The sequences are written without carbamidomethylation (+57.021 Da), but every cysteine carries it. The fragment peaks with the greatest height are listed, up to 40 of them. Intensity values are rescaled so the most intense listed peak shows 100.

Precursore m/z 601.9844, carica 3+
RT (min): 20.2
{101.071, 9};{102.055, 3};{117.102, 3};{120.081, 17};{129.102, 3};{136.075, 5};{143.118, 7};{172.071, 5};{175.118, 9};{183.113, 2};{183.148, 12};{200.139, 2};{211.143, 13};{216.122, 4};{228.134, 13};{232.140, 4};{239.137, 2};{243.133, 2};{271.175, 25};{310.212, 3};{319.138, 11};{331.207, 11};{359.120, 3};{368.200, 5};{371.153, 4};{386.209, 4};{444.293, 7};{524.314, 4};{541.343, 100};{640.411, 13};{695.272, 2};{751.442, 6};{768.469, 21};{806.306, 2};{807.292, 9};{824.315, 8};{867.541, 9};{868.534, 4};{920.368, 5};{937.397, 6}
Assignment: NGFFNDEIVQVPIVGR (near certain, 99%)
Chemical formula: C82H126N22O24
Calculated monoisotopic mass: 1802.9315 Da
Error: -0.1 ppm
Intensity explained: 89%
Bond coverage: 12 of 15
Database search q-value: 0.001
Organism: Dictyostelium discoideum
Measured neutral mass: 1802.931 Da
Order not shown by the fragments: N1-G2, F4-D6
Peaks accounted for: y5 (541.34), y5^2 (271.18), y7 (768.47), F immonium (120.08), y6 (640.41), internal VQ (228.13), internal PI (211.14), internal PI-CO (183.15), b3 (319.14), y3 (331.21), y8 (867.54), b7-NH3 (807.29), Q immonium (101.07), y1 (175.12), b7 (824.32), y4 (444.29), y7-NH3 (751.44), b8 (937.40), b8-NH3 (920.37), b2 (172.07), y5-NH3 (524.31), y2 (232.14), internal NDE (359.12), E immonium (102.06), internal VPI (310.21), b6 (695.27), internal VQ-CO (200.14), b7-H2O (806.31), internal EI (243.13)

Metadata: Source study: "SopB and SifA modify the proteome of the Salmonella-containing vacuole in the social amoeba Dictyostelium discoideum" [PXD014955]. The study's record names Dictyostelium discoideum and Salmonella enterica subsp. enterica serovar Typhimurium str. 14028S. Proteolytic enzyme: trypsin. Fragmentation by HCD; spectra measured on Q Exactive.